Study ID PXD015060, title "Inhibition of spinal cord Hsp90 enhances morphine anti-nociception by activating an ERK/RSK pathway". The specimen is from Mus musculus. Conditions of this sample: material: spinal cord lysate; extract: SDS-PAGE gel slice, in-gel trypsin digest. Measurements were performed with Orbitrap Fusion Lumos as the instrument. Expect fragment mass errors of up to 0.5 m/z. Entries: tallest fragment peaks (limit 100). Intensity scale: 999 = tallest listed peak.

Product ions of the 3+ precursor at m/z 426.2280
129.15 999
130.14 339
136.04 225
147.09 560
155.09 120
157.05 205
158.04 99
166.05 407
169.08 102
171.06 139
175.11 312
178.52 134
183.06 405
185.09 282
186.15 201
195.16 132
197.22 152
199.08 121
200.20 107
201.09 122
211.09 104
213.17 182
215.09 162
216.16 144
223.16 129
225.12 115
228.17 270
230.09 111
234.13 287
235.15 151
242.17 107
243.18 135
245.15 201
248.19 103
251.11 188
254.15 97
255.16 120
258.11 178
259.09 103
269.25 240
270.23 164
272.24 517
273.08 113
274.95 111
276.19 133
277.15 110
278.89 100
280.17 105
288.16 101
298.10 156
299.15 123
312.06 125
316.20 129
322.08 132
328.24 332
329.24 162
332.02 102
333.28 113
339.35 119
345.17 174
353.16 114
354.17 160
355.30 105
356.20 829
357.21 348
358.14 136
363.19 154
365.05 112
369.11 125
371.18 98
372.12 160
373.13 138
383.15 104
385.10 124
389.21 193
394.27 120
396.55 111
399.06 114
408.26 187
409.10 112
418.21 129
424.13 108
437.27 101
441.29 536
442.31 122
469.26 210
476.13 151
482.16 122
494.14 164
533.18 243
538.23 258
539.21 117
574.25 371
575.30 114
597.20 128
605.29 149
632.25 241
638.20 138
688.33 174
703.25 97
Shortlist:
1. RAQISM[Oxidation]GQLEK (99%)
Mods: oxidation on M6
Calculated mass: 1275.6605 Da
Protein match: Carbonic anhydrase 14 (Ca14, Q9WVT6)
Residues: 233-243
Measured neutral mass: 1275.662 Da
Ions assigned: 129.15 a1 or y1-18; 356.20 b3; 147.09 y1; 574.25 y5; 328.24 a3; 228.17 b2; 469.26 b4; 389.21 y3; 276.19 y2; 575.30 y5 isotope